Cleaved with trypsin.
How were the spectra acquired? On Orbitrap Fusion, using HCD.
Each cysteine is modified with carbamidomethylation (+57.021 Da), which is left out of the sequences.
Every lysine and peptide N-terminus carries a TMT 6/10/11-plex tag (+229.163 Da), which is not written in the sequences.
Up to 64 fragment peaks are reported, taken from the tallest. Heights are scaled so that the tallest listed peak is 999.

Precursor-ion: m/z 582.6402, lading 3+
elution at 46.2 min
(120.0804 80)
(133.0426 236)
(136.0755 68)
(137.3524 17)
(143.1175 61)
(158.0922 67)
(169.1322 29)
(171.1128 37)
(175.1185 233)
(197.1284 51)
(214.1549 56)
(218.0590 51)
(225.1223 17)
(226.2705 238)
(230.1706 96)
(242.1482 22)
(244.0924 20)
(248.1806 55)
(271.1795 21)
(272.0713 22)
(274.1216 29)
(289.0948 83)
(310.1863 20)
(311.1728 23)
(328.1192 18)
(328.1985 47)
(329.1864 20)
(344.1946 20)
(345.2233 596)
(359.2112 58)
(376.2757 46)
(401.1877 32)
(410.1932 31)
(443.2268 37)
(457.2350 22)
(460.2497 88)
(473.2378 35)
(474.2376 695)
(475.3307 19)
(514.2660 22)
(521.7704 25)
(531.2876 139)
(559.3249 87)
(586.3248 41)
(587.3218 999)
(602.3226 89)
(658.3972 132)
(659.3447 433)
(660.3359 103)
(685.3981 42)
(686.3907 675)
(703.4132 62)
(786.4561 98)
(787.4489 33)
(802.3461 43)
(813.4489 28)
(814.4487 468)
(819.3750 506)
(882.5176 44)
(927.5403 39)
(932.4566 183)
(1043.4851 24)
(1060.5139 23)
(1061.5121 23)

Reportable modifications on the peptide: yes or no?
Modifications to report: none.

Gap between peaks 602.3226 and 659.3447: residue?
The spacing comes out at 57.0221. That corresponds to glycine (G), residue mass 57.0215.

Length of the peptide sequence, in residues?
Number of residues: 14.

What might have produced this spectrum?
EDLVQICGAADGIR [99%]

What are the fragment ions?
C(cam) immonium at 133.0426, internal GI-CO at 143.1175, y1-NH3 at 158.0922, internal GI at 171.1128, y1 at 175.1185, internal QI-CO at 214.1549, internal CG at 218.0590, cleaved tag at 230.1706, internal QI at 242.1482, internal ADG at 244.0924, internal IC at 274.1216, internal CGA at 289.0948, y3-NH3 at 328.1985, y3 at 345.2233, b1 at 359.2112, y8-H2O++ at 401.1877, y8++ at 410.1932, y4-NH3 at 443.2268, y4 at 460.2497, b2 at 474.2376, y5 at 531.2876, a3 at 559.3249, b3 at 587.3218, y6 at 602.3226, a4 at 658.3972, y7 at 659.3447, b4 at 686.3907, a5 at 786.4561, y8-NH3 at 802.3461, b5 at 814.4487, y8 at 819.3750, b6 at 927.5403, y9 at 932.4566, y10-NH3 at 1043.4851, y10 at 1060.5139, y10 13C at 1061.5121

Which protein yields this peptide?
Upstream-binding protein 1 (UBP1, Q9NZI7), residues 403 to 416.

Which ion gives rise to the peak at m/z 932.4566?
Assignment for m/z 932.4566: y9, i.e. the last 9 residues (ICGAADGIR), charge 1+.